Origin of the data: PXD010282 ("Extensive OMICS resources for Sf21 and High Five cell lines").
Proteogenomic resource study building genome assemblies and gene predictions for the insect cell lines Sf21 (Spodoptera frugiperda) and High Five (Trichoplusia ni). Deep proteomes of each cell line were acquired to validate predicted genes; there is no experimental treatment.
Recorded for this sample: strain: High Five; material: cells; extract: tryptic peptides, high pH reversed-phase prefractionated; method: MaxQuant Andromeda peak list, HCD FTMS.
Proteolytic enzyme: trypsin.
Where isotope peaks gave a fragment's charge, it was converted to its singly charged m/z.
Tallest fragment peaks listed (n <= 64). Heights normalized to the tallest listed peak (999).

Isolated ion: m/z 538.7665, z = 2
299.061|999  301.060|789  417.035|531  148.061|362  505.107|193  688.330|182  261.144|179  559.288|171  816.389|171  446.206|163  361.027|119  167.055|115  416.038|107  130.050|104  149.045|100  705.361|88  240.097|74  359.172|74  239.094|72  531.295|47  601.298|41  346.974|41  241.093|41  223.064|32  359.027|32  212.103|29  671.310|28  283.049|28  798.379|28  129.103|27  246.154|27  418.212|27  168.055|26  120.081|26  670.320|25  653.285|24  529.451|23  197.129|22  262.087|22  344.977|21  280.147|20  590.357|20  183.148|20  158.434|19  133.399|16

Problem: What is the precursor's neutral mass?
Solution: The m/z less the proton mass (1.00728), all multiplied by 2, is 1075.518 Da.

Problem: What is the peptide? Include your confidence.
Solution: SPNFLEQLE
Estimated confidence: 99%

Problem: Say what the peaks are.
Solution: [(120.081, "Imm-F"), (130.050, "y(1)-H2O"), (148.061, "y(1)"), (261.144, "y(2)"), (359.172, "PNF internal"), (446.206, "b(4)"), (531.295, "a(5)"), (559.288, "b(5)"), (601.298, "PNFLE internal"), (670.320, "b(6)-H2O"), (671.310, "b(6)-NH3"), (688.330, "b(6)"), (798.379, "b(7)-H2O"), (816.389, "b(7)")]

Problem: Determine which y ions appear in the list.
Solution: y1 and y2.

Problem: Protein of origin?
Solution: Homeobox protein prospero (LOC118275652, A0A9R0EQM1, Spodoptera frugiperda), residues 985 to 993; the same sequence is also encoded elsewhere (other genes: 1).

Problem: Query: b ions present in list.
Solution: b4, b5, b6 and b7.

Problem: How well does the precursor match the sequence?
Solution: Theoretical m/z = 538.7666, thus error = -0.1 ppm.